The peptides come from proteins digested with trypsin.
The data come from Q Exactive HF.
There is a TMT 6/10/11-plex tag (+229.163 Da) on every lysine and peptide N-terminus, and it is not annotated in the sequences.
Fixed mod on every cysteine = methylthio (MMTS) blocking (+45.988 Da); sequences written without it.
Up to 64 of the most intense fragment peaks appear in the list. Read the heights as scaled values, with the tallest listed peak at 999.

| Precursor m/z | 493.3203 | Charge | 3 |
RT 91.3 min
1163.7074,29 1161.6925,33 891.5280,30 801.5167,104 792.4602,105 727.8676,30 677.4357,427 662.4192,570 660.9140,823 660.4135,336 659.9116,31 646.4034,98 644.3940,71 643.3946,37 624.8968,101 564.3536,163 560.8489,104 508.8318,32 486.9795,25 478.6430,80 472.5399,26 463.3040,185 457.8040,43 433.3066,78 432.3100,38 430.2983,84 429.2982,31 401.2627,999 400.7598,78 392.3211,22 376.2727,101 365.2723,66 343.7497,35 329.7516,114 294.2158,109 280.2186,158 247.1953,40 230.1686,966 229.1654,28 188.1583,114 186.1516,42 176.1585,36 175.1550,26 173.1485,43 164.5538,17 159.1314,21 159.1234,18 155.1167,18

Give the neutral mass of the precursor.
That works out to 1476.939 Da: (m/z − 1.00728) × 3.

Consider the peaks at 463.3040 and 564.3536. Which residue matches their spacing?
A gap of 101.0496 fits threonine (T), residue mass 101.0477.

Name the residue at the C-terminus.
Lysine (K)

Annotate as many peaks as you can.
230.17: cleaved tag, 294.22: b1 2+, 343.75: b2 2+, 376.27: y1, 401.26: b3 2+, 457.80: b4 2+, 463.30: y2, 564.35: y3, 660.41: y4-NH3, 677.44: y4, 792.46: y5, 801.52: b3, 891.53: y6

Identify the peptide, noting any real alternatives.
KVDITSK (confident)

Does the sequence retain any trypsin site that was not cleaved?
1 missed: after K1.

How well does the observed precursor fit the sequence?
The calculated value is m/z 493.3234, and the resulting error is -6.3 ppm.